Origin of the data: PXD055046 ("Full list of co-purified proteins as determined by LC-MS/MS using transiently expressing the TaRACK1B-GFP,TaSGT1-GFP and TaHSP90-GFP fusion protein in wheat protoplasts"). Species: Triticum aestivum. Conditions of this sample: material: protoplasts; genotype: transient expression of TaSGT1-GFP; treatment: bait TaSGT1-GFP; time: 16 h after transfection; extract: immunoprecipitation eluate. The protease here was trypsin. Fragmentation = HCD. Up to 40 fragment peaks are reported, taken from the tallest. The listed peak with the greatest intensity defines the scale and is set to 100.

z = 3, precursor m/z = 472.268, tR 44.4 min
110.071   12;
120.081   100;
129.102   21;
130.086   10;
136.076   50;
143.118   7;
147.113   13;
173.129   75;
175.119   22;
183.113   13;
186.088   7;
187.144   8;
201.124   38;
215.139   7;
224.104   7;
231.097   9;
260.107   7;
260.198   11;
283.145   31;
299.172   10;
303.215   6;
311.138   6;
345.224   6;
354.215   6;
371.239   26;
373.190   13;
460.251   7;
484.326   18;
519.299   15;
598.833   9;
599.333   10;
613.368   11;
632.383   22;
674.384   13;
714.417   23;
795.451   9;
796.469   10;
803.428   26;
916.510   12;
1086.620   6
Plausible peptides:
- TVQGLIEELERK, high
Modifications: none; Elemental formula: C61H107N17O21; Intensity explained: 37%; Cleavages seen: 7 of 11; Neutral mass: 1413.782 Da
Identified fragments: 129.102 y1-H2O, 130.086 y1-NH3, 147.113 y1, 173.129 a2, 183.113 b2-H2O, 201.124 b2, 299.172 QGL internal, 303.215 y2, 598.833 y10-H2O++, 599.333 y10-NH3++, 674.384 y5, 803.428 y6, 916.510 y7, 1086.620 y9